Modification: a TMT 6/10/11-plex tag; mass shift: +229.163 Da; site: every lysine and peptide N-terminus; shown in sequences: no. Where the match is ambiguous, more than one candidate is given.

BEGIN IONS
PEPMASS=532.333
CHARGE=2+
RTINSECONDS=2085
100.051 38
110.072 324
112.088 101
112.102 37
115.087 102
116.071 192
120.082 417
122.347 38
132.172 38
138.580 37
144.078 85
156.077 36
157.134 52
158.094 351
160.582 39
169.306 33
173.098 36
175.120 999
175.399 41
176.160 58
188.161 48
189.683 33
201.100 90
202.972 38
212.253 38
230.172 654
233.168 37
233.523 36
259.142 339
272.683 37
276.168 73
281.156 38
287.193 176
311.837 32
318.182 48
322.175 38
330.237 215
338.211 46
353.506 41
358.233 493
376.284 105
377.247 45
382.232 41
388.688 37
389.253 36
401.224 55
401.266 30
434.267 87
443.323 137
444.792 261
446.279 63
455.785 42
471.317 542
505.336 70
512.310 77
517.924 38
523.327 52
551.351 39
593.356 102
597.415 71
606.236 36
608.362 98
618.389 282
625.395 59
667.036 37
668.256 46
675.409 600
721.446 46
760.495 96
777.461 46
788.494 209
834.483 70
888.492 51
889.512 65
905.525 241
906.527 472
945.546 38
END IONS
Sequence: GAIFGLTR [0.99]
Mods: only the fixed ones; Bond coverage: 7 of 7; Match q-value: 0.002; Measured neutral mass: 1062.651 Da; Stretches of unproven order: none
Ions assigned: 175.120 y1, 230.172 whole tag, 675.409 b5, 471.317 b3, 358.233 b2, 120.082 Imm-F, 158.094 y1-17, 259.142 y2-17, 618.389 b4, 330.237 a2, 788.494 b6, 287.193 b1, 443.323 a3, 593.356 y5, 112.088 Imm-R-17, 760.495 a6, 276.168 y2, 446.279 y4, 523.327 precursor-18^2, 318.182 int(IFG), 777.461 y7, 389.253 y3

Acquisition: The sample was digested using trypsin. The experiment used HCD for fragmentation.